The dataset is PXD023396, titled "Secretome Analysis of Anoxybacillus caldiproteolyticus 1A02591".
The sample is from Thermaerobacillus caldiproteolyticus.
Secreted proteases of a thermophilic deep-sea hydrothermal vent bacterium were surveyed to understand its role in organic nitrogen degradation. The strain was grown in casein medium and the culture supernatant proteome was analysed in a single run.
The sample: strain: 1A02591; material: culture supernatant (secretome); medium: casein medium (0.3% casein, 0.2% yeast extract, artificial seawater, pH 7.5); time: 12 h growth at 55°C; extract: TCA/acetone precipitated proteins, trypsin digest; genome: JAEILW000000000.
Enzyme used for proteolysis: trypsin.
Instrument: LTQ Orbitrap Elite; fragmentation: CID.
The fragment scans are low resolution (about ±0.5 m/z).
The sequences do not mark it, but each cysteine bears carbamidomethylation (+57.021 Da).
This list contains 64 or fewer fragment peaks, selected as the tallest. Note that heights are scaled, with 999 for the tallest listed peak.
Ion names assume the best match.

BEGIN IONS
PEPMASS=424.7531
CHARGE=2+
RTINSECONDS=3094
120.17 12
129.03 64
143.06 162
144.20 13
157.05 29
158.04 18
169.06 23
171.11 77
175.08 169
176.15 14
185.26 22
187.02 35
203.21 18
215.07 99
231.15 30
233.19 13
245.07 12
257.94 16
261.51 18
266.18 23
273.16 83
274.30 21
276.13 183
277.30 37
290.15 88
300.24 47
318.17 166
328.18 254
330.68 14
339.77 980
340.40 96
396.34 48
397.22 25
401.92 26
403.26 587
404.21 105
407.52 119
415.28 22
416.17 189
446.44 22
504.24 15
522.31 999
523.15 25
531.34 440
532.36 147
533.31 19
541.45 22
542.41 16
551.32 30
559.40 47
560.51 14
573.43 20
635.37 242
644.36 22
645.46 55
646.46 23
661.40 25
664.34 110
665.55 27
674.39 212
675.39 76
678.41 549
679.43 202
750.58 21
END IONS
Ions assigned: 175.08 is y1 +R, 403.26 is y3 +LD, 531.34 is y4 +K, 266.18 is y4++, 678.41 is y5 +F, 339.77 is y5++, 396.34 is y6++ +I, 171.11 is b2 +GI, 318.17 is b3 +F, 559.40 is b5 +KL, 674.39 is b6 +D, 157.05 is y1-H2O, 273.16 is y2-NH3, 661.40 is y5-NH3, 300.24 is b3-H2O, 541.45 is b5-H2O, 143.06 is a2, 290.15 is y2 or a3, 404.21 is y3 13C, 532.36 is y4 13C, 560.51 is b5 13C, 675.39 is b6 13C, 679.43 is y5 13C
Interpretation: GIFKLDR, 99%
Chemical formula: C39H65N11O10
Monoisotopic mass: 847.4916 Da
Precursor mass error: +0.1 ppm
Intensity explained: 59%
Bonds covered: 6 of 6
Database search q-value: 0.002
From protein: Inorganic pyrophosphatase (ppa, A0A7V9Z377)
Protein positions: 29-35
Precursor neutral mass: 847.492 Da